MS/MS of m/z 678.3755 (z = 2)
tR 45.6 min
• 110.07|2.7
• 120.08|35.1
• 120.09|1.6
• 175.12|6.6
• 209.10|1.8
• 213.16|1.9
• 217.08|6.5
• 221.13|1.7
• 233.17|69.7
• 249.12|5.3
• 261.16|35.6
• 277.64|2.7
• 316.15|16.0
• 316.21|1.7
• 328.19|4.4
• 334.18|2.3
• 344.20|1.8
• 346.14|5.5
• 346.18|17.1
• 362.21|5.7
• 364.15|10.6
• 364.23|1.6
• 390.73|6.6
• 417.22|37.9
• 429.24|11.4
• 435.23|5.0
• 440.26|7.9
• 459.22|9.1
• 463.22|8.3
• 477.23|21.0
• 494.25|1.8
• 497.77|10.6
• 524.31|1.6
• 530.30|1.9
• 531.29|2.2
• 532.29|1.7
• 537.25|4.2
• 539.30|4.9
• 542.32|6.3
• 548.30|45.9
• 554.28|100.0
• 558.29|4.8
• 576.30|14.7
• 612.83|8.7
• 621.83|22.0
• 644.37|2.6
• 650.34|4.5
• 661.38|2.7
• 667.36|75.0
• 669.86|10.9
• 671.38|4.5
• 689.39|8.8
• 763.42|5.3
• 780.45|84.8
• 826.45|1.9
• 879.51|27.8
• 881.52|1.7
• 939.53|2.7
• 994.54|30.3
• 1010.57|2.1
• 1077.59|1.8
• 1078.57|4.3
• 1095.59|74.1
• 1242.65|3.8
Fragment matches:
110.07  H immonium
120.08  F immonium
175.12  y1
209.10  int HA
213.16  int VL
217.08  int TD
221.13  int FT-CO
233.17  a2
249.12  int FT
261.16  b2
316.15  int TDV
328.19  int DVL
334.18  y6²⁺
344.20  b3-H2O
346.14  int FTD-H2O
346.18  y3
362.21  b3
364.15  int FTD
390.73  y7²⁺
417.22  y4
429.24  int TDVL
440.26  y8²⁺
459.22  b4-H2O
463.22  int FTDV
477.23  b4
497.77  y9²⁺
537.25  y5-NH3
539.30  y10-H2O²⁺
548.30  y10²⁺
554.28  y5
558.29  b5-H2O
576.30  b5
612.83  y11-H2O²⁺
621.83  y11²⁺
650.34  y6-NH3
667.36  y6
669.86  precursor-NH3²⁺
671.38  b6-H2O
689.39  b6
763.42  y7-NH3
780.45  y7
879.51  y8
939.53  b8
994.54  y9
1010.57  b9
1077.59  y10-H2O
1078.57  y10-NH3
1095.59  y10
Candidate: LFTDVLLHAGNR
Match confidence: 0.99
Other candidates: nothing close
Chemical formula: C61H98N18O17
Error: +0.5 ppm

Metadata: The sample comes from Homo sapiens. Enzymatic digestion was performed using trypsin. Fragmentation was done with HCD.